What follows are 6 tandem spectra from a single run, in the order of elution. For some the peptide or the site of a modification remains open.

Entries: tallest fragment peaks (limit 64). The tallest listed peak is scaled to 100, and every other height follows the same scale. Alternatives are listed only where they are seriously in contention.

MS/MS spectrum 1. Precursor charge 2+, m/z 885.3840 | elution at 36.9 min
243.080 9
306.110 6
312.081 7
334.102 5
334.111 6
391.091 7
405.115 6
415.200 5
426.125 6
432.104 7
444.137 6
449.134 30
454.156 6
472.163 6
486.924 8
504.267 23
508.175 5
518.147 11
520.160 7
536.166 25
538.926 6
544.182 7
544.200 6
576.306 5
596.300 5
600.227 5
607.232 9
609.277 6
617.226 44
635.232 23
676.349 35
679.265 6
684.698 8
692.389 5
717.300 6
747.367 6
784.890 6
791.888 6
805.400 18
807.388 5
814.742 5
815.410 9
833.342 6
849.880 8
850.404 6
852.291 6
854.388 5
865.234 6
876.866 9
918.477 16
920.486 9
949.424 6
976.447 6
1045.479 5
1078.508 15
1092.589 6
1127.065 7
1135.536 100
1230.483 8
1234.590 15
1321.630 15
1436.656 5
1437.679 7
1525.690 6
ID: (+57.02)-M(+15.99)EDSVGC(+57.02)LETAEEVK
Chance of being right: 70%
Peaks accounted for:
243.080 9 ?
306.110 6 a(2)
312.081 7 ?
334.102 5 ?
334.111 6 b(2)
391.091 7 ?
405.115 6 ?
415.200 5 ?
426.125 6 ?
432.104 7 ?
444.137 6 ?
449.134 30 b(3)
454.156 6 ?
472.163 6 ?
486.924 8 ?
504.267 23 y(4)
508.175 5 a(4)
518.147 11 b(4)-18
520.160 7 ?
536.166 25 b(4)
538.926 6 ?
544.182 7 ?
544.200 6 ?
576.306 5 ?
596.300 5 ?
600.227 5 ?
607.232 9 ?
609.277 6 ?
617.226 44 b(5)-18
635.232 23 b(5)
676.349 35 y(6)
679.265 6 ?
684.698 8 ?
692.389 5 ?
717.300 6 ?
747.367 6 ?
784.890 6 ?
791.888 6 ?
805.400 18 y(7)
807.388 5 ?
814.742 5 ?
815.410 9 ?
833.342 6 ?
849.880 8 ?
850.404 6 ?
852.291 6 b(7)
854.388 5 ?
865.234 6 ?
876.866 9 p-17^2
918.477 16 y(8)
920.486 9 ?
949.424 6 ?
976.447 6 ?
1045.479 5 ?
1078.508 15 y(9)
1092.589 6 ?
1127.065 7 ?
1135.536 100 y(10)
1230.483 8 ?
1234.590 15 y(11)
1321.630 15 y(12)
1436.656 5 y(13)
1437.679 7 ?
1525.690 6 ?

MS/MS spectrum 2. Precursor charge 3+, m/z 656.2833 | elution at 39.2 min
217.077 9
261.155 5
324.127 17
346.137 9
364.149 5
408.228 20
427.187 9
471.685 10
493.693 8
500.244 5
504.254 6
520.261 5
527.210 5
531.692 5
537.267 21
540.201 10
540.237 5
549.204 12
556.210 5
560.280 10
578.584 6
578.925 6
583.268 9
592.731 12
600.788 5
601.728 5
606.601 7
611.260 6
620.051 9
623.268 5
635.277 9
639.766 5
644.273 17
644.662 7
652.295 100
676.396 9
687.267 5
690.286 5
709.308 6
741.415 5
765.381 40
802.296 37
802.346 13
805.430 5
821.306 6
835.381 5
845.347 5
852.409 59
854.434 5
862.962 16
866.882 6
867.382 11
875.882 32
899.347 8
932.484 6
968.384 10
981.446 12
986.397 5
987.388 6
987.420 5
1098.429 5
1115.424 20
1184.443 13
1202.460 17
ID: DTFE(+57.02)HDPSESIDEFNK
Chance of being right: 45%
Close rivals: DTFEH(+57.02)DPSESIDEFNK (25%)
The site of the modification is ambiguous.
Peaks accounted for, taking the likeliest candidate:
217.077 9 ?
261.155 5 y(2)
324.127 17 E(+57.02)H internal
346.137 9 b(3)-18
364.149 5 b(3)
408.228 20 y(3)
427.187 9 ?
471.685 10 ?
493.693 8 b(8)^2
500.244 5 ?
504.254 6 ?
520.261 5 ?
527.210 5 ?
531.692 5 ?
537.267 21 y(4)
540.201 10 ?
540.237 5 ?
549.204 12 b(9)-18^2
556.210 5 ?
560.280 10 ?
578.584 6 ?
578.925 6 ?
583.268 9 y(10)^2
592.731 12 b(10)-18^2
600.788 5 ?
601.728 5 b(10)^2
606.601 7 ?
611.260 6 ?
620.051 9 ?
623.268 5 ?
635.277 9 y(5)-17
639.766 5 ?
644.273 17 ?
644.662 7 ?
652.295 100 y(5)
676.396 9 ?
687.267 5 b(5)
690.286 5 ?
709.308 6 y(12)^2
741.415 5 ?
765.381 40 y(6)
802.296 37 b(6)
802.346 13 y(13)^2
805.430 5 ?
821.306 6 ?
835.381 5 y(7)-17
845.347 5 ?
852.409 59 y(7)
854.434 5 ?
862.962 16 ?
866.882 6 y(14)-18^2
867.382 11 y(14)-17^2
875.882 32 y(14)^2
899.347 8 b(7)
932.484 6 ?
968.384 10 b(8)-18
981.446 12 y(8)
986.397 5 b(8)
987.388 6 ?
987.420 5 ?
1098.429 5 ?
1115.424 20 b(9)
1184.443 13 b(10)-18
1202.460 17 b(10)

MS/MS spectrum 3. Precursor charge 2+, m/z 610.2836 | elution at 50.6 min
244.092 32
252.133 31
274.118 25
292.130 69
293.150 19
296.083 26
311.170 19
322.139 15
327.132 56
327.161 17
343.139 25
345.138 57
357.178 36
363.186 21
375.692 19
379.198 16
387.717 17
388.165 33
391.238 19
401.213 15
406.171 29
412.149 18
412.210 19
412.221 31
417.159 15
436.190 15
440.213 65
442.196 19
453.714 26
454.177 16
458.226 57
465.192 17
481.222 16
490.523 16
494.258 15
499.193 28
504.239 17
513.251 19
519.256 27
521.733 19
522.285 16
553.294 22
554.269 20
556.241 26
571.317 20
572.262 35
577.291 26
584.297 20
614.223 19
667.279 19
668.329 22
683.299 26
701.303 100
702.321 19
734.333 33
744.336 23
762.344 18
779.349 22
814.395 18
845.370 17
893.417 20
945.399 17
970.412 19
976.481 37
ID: DQTLNELNC(+57.02)I
Chance of being right: 99%
Intensity explained: 45%
Source protein: Tropomyosin alpha-4 chain (TPM4, P67936)
Position in protein: 239-248
Specificity: one end was not made by the enzyme
Peaks accounted for:
244.092 32 b(2)
252.133 31 ?
274.118 25 y(2)-18
292.130 69 y(2)
293.150 19 ?
296.083 26 ?
311.170 19 ?
322.139 15 ?
327.132 56 b(3)-18
327.161 17 ?
343.139 25 ?
345.138 57 b(3)
357.178 36 LNE internal
363.186 21 ?
375.692 19 ?
379.198 16 ?
387.717 17 ?
388.165 33 y(3)-18
391.238 19 ?
401.213 15 ?
406.171 29 y(3)
412.149 18 ?
412.210 19 ?
412.221 31 ?
417.159 15 ?
436.190 15 ?
440.213 65 b(4)-18
442.196 19 ?
453.714 26 ?
454.177 16 ?
458.226 57 b(4)
465.192 17 ?
481.222 16 ?
490.523 16 ?
494.258 15 ?
499.193 28 ?
504.239 17 ?
513.251 19 ?
519.256 27 y(4)
521.733 19 ?
522.285 16 ?
553.294 22 ?
554.269 20 ?
556.241 26 ?
571.317 20 ?
572.262 35 b(5)
577.291 26 ?
584.297 20 ?
614.223 19 ?
667.279 19 ?
668.329 22 ?
683.299 26 b(6)-18
701.303 100 b(6)
702.321 19 ?
734.333 33 ?
744.336 23 y(6)-18
762.344 18 y(6)
779.349 22 ?
814.395 18 b(7)
845.370 17 ?
893.417 20 ?
945.399 17 ?
970.412 19 ?
976.481 37 y(8)

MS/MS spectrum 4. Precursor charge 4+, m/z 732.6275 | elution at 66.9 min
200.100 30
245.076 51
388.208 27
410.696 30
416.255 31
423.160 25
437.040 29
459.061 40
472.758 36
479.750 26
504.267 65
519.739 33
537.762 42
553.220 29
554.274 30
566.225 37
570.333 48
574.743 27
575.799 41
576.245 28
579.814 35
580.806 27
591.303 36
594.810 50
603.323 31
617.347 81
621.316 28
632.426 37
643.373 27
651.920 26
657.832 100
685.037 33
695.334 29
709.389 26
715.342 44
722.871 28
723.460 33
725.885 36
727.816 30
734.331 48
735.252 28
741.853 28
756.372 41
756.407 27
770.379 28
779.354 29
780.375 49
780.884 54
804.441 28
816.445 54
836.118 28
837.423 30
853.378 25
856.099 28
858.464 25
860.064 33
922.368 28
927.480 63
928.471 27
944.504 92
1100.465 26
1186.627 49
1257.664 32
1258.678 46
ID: (+57.02)-RKLDGETTDLQDQIAELQAQIDELK
Chance of being right: 35%
Peaks accounted for:
200.100 30 ?
245.076 51 ?
388.208 27 ?
410.696 30 ?
416.255 31 ?
423.160 25 ?
437.040 29 ?
459.061 40 ?
472.758 36 y(8)^2
479.750 26 b(8)^2
504.267 65 y(4)
519.739 33 ?
537.762 42 ?
553.220 29 ?
554.274 30 ?
566.225 37 ?
570.333 48 b(4)
574.743 27 ?
575.799 41 ?
576.245 28 ?
579.814 35 ?
580.806 27 ?
591.303 36 ?
594.810 50 ?
603.323 31 ?
617.347 81 y(5)
621.316 28 ?
632.426 37 ?
643.373 27 ?
651.920 26 ?
657.832 100 b(11)^2
685.037 33 ?
695.334 29 ?
709.389 26 ?
715.342 44 b(12)^2
722.871 28 ?
723.460 33 ?
725.885 36 ?
727.816 30 ?
734.331 48 ?
735.252 28 ?
741.853 28 ?
756.372 41 ?
756.407 27 b(6)
770.379 28 b(13)-18^2
779.354 29 ?
780.375 49 ?
780.884 54 ?
804.441 28 ?
816.445 54 y(7)
836.118 28 ?
837.423 30 ?
853.378 25 ?
856.099 28 ?
858.464 25 ?
860.064 33 ?
922.368 28 ?
927.480 63 y(8)-17
928.471 27 ?
944.504 92 y(8)
1100.465 26 ?
1186.627 49 b(10)
1257.664 32 y(11)
1258.678 46 y(11) isotope

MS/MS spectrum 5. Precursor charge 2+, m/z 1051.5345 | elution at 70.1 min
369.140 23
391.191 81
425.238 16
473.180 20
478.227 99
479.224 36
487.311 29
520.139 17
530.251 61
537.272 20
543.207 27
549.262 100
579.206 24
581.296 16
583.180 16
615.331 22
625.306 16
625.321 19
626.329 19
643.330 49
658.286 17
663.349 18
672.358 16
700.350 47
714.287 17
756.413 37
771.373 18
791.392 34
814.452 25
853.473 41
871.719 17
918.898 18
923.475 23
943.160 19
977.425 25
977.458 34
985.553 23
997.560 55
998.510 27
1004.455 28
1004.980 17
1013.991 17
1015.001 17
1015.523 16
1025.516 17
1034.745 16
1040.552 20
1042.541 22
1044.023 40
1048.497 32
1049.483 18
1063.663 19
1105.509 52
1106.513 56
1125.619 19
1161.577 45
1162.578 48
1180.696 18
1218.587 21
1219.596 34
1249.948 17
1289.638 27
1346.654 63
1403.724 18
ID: SLEAEILQLQE(+57.02)ELASSER
Chance of being right: 70%
Peaks accounted for:
369.140 23 ?
391.191 81 y(3)
425.238 16 ?
473.180 20 ?
478.227 99 y(4)
479.224 36 ?
487.311 29 ?
520.139 17 ?
530.251 61 b(5)
537.272 20 ?
543.207 27 ?
549.262 100 y(5)
579.206 24 ?
581.296 16 ?
583.180 16 ?
615.331 22 a(6)
625.306 16 ?
625.321 19 b(6)-18
626.329 19 ?
643.330 49 b(6)
658.286 17 ?
663.349 18 ?
672.358 16 ?
700.350 47 ?
714.287 17 ?
756.413 37 b(7)
771.373 18 ?
791.392 34 y(7)
814.452 25 ?
853.473 41 ?
871.719 17 ?
918.898 18 ?
923.475 23 ?
943.160 19 ?
977.425 25 ?
977.458 34 y(8)
985.553 23 ?
997.560 55 b(9)
998.510 27 ?
1004.455 28 ?
1004.980 17 ?
1013.991 17 ?
1015.001 17 ?
1015.523 16 ?
1025.516 17 ?
1034.745 16 ?
1040.552 20 ?
1042.541 22 p-18^2
1044.023 40 ?
1048.497 32 ?
1049.483 18 ?
1063.663 19 ?
1105.509 52 y(9)
1106.513 56 y(9) isotope
1125.619 19 b(10)
1161.577 45 ?
1162.578 48 ?
1180.696 18 ?
1218.587 21 y(10)
1219.596 34 ?
1249.948 17 ?
1289.638 27 ?
1346.654 63 y(11)
1403.724 18 ?

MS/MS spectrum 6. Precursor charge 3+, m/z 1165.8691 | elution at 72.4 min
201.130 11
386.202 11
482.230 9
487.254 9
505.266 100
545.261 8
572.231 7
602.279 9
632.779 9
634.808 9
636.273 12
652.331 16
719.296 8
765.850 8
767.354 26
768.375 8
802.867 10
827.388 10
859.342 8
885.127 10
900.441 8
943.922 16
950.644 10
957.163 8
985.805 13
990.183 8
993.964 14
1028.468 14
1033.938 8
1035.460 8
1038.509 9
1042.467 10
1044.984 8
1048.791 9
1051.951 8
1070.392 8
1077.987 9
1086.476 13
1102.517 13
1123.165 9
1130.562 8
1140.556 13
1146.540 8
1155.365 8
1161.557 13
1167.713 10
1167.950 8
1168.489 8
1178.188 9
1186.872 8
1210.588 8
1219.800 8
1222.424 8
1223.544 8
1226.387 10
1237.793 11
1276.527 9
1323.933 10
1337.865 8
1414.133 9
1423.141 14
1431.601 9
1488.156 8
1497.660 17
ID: SLGQNPTEAELQDM(+15.99)INEVDADGNGTIDFPEFL
Chance of being right: 60%
Peaks accounted for:
201.130 11 ?
386.202 11 b(4)
482.230 9 b(5)-18
487.254 9 y(4)-18
505.266 100 y(4)
545.261 8 ?
572.231 7 ?
602.279 9 ?
632.779 9 ?
634.808 9 ?
636.273 12 ?
652.331 16 y(5)
719.296 8 ?
765.850 8 ?
767.354 26 y(6)
768.375 8 ?
802.867 10 ?
827.388 10 b(8)
859.342 8 ?
885.127 10 ?
900.441 8 ?
943.922 16 ?
950.644 10 ?
957.163 8 ?
985.805 13 ?
990.183 8 ?
993.964 14 ?
1028.468 14 ?
1033.938 8 ?
1035.460 8 ?
1038.509 9 y(9)
1042.467 10 ?
1044.984 8 ?
1048.791 9 ?
1051.951 8 ?
1070.392 8 ?
1077.987 9 ?
1086.476 13 ?
1102.517 13 ?
1123.165 9 ?
1130.562 8 ?
1140.556 13 b(11)
1146.540 8 ?
1155.365 8 ?
1161.557 13 ?
1167.713 10 ?
1167.950 8 ?
1168.489 8 ?
1178.188 9 ?
1186.872 8 ?
1210.588 8 ?
1219.800 8 ?
1222.424 8 ?
1223.544 8 ?
1226.387 10 ?
1237.793 11 ?
1276.527 9 ?
1323.933 10 ?
1337.865 8 ?
1414.133 9 ?
1423.141 14 ?
1431.601 9 ?
1488.156 8 ?
1497.660 17 ?

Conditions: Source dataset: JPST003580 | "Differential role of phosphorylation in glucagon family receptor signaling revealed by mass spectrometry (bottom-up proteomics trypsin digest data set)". Material from Homo sapiens was analysed. Conditions of this sample: strain: FreeStyle 293-F; material: cells; treatment: vehicle (DMSO); time: 10 min. The proteins were cleaved with trypsin.